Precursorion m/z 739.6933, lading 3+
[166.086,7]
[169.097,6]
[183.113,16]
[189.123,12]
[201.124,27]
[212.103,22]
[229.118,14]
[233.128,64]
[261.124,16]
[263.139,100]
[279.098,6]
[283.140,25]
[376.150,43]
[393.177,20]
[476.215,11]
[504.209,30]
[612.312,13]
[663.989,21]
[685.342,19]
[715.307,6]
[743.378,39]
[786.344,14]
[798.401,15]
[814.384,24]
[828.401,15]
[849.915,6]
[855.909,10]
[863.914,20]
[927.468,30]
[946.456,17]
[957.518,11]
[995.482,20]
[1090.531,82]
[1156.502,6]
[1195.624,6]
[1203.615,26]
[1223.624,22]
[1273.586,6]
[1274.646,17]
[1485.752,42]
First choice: IDPYDQPNAIYIERHEPF (firm)
Modified residues: none
Formula: C102H145N25O31
Precursor mass error: +1.9 ppm
Intensity explained: 75%
Protein: Sortilin-related receptor (Sorl1, O88307)
Precursor neutral mass: 2216.058 Da
Peak labels: y1 166.086, a2 201.124, int(PN) 212.103, b2 229.118, int(PY-CO) 233.128, int(PY) 261.124, y2 263.139, int(YD) 279.098, int(PNA) 283.140, int(DPY) 376.150, int(PYDQ) 504.209, y5 685.342, int(PYDQPN) 715.307, y12²⁺ 743.378, y13-H2O²⁺ 798.401, y6 814.384, y14-H2O²⁺ 855.909, y7 927.468, y15²⁺ 946.456, y8 1090.531, y9 1203.615, y10 1274.646, y12 1485.752

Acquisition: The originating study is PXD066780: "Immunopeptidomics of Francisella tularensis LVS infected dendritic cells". MHC-II (I-Ab) complexes were immunoprecipitated with Y-3P antibody, acid-eluted and cleaned by SCX and C18 solid-phase extraction. Bacterial pellets were lysed in SDC and digested with Lys-C/trypsin. Nano-LC C18 reversed phase with positive-mode HCD DDA on a Q Exactive. The peptides were analyzed without enzymatic digestion. Spectra were acquired on Q Exactive.